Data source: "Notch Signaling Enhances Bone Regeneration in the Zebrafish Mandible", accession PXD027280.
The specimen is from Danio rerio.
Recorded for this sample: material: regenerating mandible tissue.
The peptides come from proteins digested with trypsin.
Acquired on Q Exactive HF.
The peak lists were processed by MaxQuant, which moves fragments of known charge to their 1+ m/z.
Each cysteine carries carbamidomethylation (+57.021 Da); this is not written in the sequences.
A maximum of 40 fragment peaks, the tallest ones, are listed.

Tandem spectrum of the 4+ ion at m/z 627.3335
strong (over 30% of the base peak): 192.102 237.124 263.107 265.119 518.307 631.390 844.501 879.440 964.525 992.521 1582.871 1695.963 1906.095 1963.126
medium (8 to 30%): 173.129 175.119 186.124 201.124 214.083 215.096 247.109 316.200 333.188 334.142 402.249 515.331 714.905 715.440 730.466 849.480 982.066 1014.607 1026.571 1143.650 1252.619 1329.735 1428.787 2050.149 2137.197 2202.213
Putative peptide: no confident match